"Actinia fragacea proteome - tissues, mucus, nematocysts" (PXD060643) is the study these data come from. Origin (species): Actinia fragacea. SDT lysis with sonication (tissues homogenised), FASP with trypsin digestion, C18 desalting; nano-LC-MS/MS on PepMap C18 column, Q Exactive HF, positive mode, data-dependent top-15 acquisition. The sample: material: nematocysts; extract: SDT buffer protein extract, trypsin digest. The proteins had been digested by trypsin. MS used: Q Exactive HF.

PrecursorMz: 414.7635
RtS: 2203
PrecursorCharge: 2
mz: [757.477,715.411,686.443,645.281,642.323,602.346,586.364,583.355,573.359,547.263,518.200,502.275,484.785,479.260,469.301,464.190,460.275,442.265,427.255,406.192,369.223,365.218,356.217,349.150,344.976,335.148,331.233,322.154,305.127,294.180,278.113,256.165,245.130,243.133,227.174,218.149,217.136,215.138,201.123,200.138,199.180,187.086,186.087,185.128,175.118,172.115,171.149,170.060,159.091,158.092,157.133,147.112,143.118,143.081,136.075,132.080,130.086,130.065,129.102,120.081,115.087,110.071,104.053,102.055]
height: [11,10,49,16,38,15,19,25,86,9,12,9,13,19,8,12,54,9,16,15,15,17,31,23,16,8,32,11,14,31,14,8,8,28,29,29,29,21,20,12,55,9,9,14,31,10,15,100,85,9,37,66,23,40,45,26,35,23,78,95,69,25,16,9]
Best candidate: AAIIELAK [0.99]
Calculated monoisotopic mass: 827.5117 Da
Explained intensity: 38%
Backbone bonds with an ion: 7 of 7
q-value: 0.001
Measured neutral mass: 827.512 Da
Order not shown by the fragments: none
Fragment ions:
ion	m/z
immonium E	102.055
a2	115.087
y1-H2O	129.102
y1-NH3	130.086
b2	143.081
y1	147.112
y2-H2O	200.138
y2-NH3	201.123
y2	218.149
b3	256.165
y3	331.233
internal IIE	356.217
internal AIIE	427.255
y4-H2O	442.265
y4	460.275
internal IIEL	469.301
y5	573.359
y6	686.443
y7	757.477